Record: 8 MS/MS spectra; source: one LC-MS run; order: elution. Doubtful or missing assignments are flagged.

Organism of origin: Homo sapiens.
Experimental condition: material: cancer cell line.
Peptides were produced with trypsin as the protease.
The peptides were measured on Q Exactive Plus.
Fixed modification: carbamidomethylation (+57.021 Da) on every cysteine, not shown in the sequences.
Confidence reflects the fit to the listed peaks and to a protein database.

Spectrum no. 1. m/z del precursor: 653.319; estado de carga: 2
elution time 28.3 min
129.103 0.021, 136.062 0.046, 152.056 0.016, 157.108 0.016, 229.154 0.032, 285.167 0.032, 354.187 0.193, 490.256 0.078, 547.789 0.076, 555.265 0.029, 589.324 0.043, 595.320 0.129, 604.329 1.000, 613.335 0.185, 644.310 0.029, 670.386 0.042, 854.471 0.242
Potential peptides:
1. RQS[Phospho]PSPSTRPI 90%
Assignments:
229.154  y2
670.386  y6
854.471  y8
285.167  b2
354.187  b3-98
490.256  b9-98^2+
604.329  precursor-98^2+
644.310  precursor-18^2+

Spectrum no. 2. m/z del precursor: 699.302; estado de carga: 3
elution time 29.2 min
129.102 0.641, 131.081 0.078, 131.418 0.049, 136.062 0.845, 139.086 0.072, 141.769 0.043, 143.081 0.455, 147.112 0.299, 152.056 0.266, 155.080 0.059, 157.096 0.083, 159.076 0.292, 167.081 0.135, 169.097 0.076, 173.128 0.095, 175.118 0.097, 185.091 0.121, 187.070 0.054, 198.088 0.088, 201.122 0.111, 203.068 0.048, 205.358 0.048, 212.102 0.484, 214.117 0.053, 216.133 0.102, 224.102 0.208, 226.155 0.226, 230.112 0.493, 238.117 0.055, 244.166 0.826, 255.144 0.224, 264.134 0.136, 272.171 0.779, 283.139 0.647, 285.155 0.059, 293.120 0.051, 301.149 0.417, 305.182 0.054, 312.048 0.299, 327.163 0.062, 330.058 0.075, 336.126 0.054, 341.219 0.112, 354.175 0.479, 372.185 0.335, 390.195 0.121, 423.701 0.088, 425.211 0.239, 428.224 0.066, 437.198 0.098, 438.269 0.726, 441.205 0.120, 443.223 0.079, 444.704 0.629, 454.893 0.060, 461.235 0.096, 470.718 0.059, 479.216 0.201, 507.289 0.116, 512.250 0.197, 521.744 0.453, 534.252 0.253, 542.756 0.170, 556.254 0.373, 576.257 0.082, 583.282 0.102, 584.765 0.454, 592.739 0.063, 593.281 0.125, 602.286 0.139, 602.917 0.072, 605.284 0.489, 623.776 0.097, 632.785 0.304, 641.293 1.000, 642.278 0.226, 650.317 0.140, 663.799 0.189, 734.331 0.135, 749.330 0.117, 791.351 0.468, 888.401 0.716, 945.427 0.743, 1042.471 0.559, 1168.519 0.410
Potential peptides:
1. AASAAAASAASGS[Phospho]PGPGEGSAGGEK 90%
2. AASAAAASAAS[Phospho]GSPGPGEGSAGGEK 10%
The doubt is over which residue is modified.
Assignments for the first candidate:
147.112  y1
390.195  y4
461.235  y5
605.284  y7
734.331  y8
791.351  y9
888.401  y10
444.704  y10^2+
945.427  y11
1042.471  y12
521.744  y12^2+
143.081  b2
230.112  b3
301.149  b4
372.185  b5
443.223  b6
129.102  y1-18
556.254  y13-98^2+
1168.519  y14-98
584.765  y14-98^2+
663.799  y16-98^2+
212.102  b3-18
283.139  b4-18
354.175  b5-18
425.211  b6-18
583.282  b8-18
131.081  int. AS-28
155.080  int. PG
159.076  int. AS
187.070  int. GE
214.117  int. AAA
285.155  int. AAAA

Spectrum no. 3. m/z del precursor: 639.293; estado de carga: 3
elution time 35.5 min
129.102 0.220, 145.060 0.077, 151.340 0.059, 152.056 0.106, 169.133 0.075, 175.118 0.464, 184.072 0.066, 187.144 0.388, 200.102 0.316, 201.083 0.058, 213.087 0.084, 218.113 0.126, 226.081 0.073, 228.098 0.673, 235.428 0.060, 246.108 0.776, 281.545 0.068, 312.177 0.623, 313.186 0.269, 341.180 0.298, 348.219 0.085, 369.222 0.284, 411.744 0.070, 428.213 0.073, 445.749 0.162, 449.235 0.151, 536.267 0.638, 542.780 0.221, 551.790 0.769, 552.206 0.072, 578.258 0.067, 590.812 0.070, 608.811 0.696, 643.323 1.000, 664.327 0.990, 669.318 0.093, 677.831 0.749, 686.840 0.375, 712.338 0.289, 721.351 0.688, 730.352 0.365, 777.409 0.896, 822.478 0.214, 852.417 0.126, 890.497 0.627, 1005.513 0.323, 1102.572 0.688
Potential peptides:
1. SGTLSSS[Phospho]NPDLLQSHHR 90%
2. SGTLSS[Phospho]SNPDLLQSHHR 10%
The doubt is over which residue is modified.
Assignments for the first candidate:
175.118  y1
312.177  y2
449.235  y3
536.267  y4
664.327  y5
777.409  y6
890.497  y7
445.749  y7^2+
1005.513  y8
1102.572  y9
551.790  y9^2+
608.811  y10^2+
145.060  b2
246.108  b3
542.780  y9-18^2+
643.323  y11-98^2+
686.840  y12-98^2+
730.352  y13-98^2+
228.098  b3-18
341.180  b4-18
428.213  b5-18
218.113  a3
213.087  int. PD

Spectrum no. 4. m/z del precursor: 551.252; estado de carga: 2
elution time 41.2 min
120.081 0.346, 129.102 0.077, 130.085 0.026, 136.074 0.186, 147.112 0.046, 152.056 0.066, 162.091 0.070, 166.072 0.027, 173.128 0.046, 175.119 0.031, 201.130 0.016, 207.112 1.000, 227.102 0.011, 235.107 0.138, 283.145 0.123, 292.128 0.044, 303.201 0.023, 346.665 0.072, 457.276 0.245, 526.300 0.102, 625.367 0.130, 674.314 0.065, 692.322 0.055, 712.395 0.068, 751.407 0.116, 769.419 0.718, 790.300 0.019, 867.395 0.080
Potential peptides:
1. SFGSVS[Phospho]PGGVK 99%
Assignments:
147.112  y1
303.201  y3
457.276  y5
867.395  y9
235.107  b2
292.128  b3
129.102  y1-18
130.085  y1-17
526.300  y6-98
625.367  y7-98
712.395  y8-98
769.419  y9-98
207.112  a2
120.081  immonium F

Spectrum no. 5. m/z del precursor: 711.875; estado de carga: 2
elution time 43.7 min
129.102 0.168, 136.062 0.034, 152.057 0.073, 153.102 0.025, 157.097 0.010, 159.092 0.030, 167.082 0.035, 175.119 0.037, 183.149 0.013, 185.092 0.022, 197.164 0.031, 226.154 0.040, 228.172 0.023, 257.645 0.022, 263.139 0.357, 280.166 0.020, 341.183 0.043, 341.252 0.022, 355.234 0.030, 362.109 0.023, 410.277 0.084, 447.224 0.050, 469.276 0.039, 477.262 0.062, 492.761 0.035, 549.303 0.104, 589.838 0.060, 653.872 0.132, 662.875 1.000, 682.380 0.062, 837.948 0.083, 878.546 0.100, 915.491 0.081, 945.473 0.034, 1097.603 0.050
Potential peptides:
1. KVLS[Phospho]PTAAKPSPF 75%
2. something else 25%
Assignments:
263.139  y2
447.224  y4
915.491  y9
228.172  b2
341.252  b3
492.761  y10-98^2+
1097.603  y11-98
549.303  y11-98^2+
410.277  b4-98
878.546  b9-98
662.875  precursor-98^2+
157.097  int. PS-28
167.082  int. PS-18
185.092  int. PS
226.154  int. KP
341.183  int. PTAA
469.276  int. PTAAK

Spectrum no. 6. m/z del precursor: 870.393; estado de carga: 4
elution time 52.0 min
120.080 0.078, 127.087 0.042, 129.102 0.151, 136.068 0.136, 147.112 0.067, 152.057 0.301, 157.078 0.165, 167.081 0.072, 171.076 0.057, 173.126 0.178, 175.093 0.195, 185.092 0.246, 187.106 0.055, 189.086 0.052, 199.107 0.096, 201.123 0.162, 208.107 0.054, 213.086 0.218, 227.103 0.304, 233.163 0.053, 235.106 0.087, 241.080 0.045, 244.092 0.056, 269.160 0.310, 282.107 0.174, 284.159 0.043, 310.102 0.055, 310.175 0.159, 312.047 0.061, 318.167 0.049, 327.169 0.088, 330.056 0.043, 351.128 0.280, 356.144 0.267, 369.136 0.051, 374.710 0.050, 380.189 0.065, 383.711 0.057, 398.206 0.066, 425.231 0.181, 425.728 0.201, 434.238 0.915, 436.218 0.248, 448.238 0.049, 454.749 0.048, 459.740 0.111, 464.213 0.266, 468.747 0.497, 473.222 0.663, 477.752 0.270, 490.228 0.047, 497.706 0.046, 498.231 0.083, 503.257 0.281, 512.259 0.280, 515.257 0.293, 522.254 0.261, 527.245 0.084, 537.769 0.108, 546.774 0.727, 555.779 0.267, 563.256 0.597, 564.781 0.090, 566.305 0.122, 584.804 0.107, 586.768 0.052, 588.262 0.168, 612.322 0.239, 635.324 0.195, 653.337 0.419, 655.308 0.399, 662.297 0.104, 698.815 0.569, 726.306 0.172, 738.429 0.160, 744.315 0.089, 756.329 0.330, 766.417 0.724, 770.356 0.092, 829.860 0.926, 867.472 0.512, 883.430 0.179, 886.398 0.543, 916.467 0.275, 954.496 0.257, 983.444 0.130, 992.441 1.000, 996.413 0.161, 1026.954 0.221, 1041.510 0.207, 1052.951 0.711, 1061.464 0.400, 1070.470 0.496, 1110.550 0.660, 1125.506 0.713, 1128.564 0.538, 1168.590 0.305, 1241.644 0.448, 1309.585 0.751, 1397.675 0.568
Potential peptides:
1. RPPSQSLTSSSLSS[Phospho]PDIFDSPSPEEDKEEHI 95%
Assignments:
269.160  y2
398.206  y3
527.245  y4
770.356  y6
1125.506  y9
563.256  y9^2+
1309.585  y11
655.308  y11^2+
698.815  y12^2+
756.329  y13^2+
829.860  y14^2+
886.398  y15^2+
992.441  y17^2+
566.305  b5
653.337  b6
327.169  b6^2+
766.417  b7
383.711  b7^2+
867.472  b8
434.238  b8^2+
954.496  b9
477.752  b9^2+
1128.564  b11
564.781  b11^2+
1241.644  b12
380.189  y3-18
983.444  y17-18^2+
1026.954  y18-98^2+
1070.470  y19-98^2+
635.324  b6-18
318.167  b6-18^2+
374.710  b7-18^2+
425.231  b8-18^2+
425.728  b8-17^2+
468.747  b9-18^2+
512.259  b10-18^2+
1110.550  b11-18
555.779  b11-18^2+
612.322  b12-18^2+
1397.675  b14-98
167.081  int. PS-18
171.076  int. TS-18
173.126  int. SL-28
185.092  int. PS
189.086  int. TS
199.107  int. PE-28
201.123  int. SL
213.086  int. PD
227.103  int. PE
356.144  int. PEE
588.262  int. PDIFD
120.080  immonium F

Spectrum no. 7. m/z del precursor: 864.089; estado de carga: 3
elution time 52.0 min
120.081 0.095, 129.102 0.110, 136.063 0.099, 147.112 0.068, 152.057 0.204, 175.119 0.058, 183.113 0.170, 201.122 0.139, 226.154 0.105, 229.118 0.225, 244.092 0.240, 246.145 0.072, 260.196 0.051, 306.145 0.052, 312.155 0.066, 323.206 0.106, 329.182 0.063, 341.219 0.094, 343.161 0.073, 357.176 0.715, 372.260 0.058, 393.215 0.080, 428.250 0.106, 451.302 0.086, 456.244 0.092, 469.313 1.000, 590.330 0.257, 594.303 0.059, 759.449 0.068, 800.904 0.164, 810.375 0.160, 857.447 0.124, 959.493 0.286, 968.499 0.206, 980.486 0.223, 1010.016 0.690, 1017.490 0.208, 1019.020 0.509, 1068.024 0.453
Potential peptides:
1. LDQVTGFLGEHGQLDGLSSS[Phospho]PPKK 75%
2. LDQVTGFLGEHGQLDGLSS[Phospho]SPPKK 5%
3. LDQVTGFLGEHGQLDGLS[Phospho]SSPPKK 5%
The doubt is over which residue is modified.
Assignments for the first candidate:
147.112  y1
372.260  y3
469.313  y4
810.375  y7
980.486  y9
1017.490  y19^2+
229.118  b2
357.176  b3
456.244  b4
129.102  y1-18
451.302  y4-18
968.499  y19-98^2+
1019.020  y20-98^2+
857.447  b8-17
201.122  a2
329.182  a3
428.250  a4
226.154  int. PK
244.092  int. DQ
306.145  int. TGF
323.206  int. PPK
343.161  int. DQV
120.081  immonium F

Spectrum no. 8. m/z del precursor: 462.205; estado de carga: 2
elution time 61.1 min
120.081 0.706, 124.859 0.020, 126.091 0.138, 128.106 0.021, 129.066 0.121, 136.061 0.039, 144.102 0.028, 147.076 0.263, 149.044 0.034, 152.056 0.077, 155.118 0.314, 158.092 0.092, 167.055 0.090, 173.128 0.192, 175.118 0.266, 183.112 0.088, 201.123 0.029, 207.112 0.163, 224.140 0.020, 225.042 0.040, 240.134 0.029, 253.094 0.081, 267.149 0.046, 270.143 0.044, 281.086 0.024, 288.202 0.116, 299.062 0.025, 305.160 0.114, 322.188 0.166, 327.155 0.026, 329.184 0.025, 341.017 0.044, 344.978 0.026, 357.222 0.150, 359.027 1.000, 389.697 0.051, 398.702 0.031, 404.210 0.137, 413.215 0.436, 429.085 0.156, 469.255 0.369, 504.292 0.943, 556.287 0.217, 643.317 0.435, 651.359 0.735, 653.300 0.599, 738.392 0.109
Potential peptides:
1. S[Phospho]LSSFFR 99%
Assignments:
175.118  y1
322.188  y2
469.255  y3
556.287  y4
643.317  y5
281.086  b2
158.092  y1-17
305.160  y2-17
738.392  y6-18
183.112  b2-98
270.143  b3-98
253.094  a2
413.215  precursor-98^2+
120.081  immonium F